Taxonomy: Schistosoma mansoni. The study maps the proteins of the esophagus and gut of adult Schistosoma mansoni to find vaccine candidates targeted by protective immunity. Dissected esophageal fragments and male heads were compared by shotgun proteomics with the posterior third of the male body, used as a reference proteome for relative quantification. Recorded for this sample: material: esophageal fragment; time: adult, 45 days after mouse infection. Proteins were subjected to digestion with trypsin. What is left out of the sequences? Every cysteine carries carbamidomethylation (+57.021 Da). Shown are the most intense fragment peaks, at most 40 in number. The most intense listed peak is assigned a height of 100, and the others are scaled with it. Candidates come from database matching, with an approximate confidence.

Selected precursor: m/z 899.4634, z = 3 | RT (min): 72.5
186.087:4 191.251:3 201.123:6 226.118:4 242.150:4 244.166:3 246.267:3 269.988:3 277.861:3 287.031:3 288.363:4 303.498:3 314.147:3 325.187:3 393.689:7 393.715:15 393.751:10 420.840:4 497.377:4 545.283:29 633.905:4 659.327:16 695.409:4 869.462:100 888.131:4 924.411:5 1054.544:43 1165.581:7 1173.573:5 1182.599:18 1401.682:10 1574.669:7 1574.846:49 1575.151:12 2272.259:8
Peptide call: DKGPAILAEDYLDIQGQPINPWSR (confidence 90%)
Modifications: none; Chemical formula: C121H186N32O38; Theoretical neutral mass: 2695.3606 Da; Mass error: +2.9 ppm; Intensity explained: 61%; Protein match: Vacuolar proton pump subunit B (G4LWA8); Residues: 119-142; Species: Schistosoma mansoni
Peaks accounted for: 869.462 -> y7, 1054.544 -> y9, 545.283 -> y4, 1182.599 -> y10, 659.327 -> y5, 1401.682 -> b13, 1165.581 -> y10-NH3, 1173.573 -> b11, 695.409 -> b7, 226.118 -> b2-H2O, 186.087 -> int. QG, 242.150 -> int. IQ, 325.187 -> int. PIN, 314.147 -> int. QGQ